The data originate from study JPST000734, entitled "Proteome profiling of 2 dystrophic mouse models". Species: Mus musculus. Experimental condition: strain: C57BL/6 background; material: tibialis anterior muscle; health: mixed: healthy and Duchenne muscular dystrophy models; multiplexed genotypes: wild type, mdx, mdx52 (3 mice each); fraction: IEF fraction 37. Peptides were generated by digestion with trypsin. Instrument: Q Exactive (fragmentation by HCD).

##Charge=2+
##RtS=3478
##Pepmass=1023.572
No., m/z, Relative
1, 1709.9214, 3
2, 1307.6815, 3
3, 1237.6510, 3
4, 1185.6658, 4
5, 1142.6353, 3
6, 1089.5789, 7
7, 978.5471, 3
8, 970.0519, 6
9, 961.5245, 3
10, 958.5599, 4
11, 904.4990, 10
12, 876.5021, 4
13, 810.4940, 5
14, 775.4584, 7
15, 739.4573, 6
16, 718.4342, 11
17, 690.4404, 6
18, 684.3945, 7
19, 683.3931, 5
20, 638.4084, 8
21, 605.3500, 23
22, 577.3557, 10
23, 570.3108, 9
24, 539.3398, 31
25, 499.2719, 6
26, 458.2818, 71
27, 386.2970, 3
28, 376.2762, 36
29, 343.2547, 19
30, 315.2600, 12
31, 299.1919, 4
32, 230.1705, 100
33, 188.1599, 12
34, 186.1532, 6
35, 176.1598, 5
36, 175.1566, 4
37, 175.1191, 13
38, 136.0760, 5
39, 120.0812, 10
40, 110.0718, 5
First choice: [TMT6plex]-LDFLGEGQFATVYK[TMT6plex]
Confidence: 0.99
Other possibilities: none close
Mods: a TMT 6/10/11-plex tag on the N-terminus and a TMT 6/10/11-plex tag on K14 | Formula: C91[13C]8H150N18[15N]2O26 | Calculated monoisotopic mass: 2045.1239 Da | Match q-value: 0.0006 | Protein: Cyclin-dependent kinase 7 (Cdk7, Q03147) | Position in protein: 15-28
Fragment annotation: [(120.0812, "F immonium"), (136.0760, "Y immonium"), (230.1705, "whole tag"), (315.2600, "a1"), (343.2547, "b1"), (376.2762, "y1"), (458.2818, "b2"), (539.3398, "y2"), (577.3557, "a3"), (605.3500, "b3"), (638.4084, "y3"), (690.4404, "a4"), (718.4342, "b4"), (739.4573, "y4"), (775.4584, "b5"), (810.4940, "y5"), (876.5021, "a6"), (904.4990, "b6"), (961.5245, "b7"), (1089.5789, "b8"), (1142.6353, "y8"), (1307.6815, "b10")]